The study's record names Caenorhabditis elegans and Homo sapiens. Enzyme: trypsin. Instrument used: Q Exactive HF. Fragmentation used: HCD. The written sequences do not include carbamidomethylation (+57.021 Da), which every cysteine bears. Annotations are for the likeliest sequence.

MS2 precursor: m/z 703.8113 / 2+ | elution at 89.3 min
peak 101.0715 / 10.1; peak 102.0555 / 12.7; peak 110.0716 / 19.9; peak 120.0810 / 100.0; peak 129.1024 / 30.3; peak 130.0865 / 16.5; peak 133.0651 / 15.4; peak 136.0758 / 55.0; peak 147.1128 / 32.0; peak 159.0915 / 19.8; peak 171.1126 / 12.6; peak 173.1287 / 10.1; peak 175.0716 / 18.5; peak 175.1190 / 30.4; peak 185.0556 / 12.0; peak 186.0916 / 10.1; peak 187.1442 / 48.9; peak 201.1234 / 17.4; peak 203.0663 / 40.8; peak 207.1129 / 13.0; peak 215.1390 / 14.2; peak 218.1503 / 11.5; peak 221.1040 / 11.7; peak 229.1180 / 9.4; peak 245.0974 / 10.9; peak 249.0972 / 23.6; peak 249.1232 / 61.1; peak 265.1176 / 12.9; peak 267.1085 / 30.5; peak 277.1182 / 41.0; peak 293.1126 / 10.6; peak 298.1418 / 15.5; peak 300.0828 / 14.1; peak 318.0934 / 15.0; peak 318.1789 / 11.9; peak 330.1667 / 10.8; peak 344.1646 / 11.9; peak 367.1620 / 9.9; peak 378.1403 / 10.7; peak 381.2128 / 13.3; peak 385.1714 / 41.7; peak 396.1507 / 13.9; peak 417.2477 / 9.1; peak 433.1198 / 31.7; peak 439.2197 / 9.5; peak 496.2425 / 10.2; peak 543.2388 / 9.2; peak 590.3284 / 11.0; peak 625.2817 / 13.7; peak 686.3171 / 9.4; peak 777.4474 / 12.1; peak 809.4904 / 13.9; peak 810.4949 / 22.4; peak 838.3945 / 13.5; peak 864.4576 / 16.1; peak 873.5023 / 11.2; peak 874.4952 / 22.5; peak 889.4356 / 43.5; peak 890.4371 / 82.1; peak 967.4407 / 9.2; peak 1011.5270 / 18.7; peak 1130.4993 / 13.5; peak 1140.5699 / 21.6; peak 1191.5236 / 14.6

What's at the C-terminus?
Residue: lysine (K).

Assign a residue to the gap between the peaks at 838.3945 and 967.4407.
It works out to 129.0462, which fits glutamate (E) (residue mass 129.0426).

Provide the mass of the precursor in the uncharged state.
Taking the proton mass 1.00728 off the m/z and then multiplying by 2 gives 1405.608 Da.

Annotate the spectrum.
  147.1128 y1+
  218.1503 y2+
  381.2128 y3+
  496.2425 y4+
  625.2817 y5+
  838.3945 y7+
  967.4407 y8+
  1130.4993 y9+
  277.1182 b2+
  129.1024 y1-H2O+
  130.0865 y1-NH3+
  201.1234 y2-NH3+
  249.1232 a2+
  102.0555 imm E
  120.0810 imm F
  136.0758 imm Y

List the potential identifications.
FEYENVEDYAK
Match probability: 0.99

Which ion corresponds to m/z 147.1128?
The ion observed at m/z 147.1128 is y1+. It represents the last residue (K), charge 1+.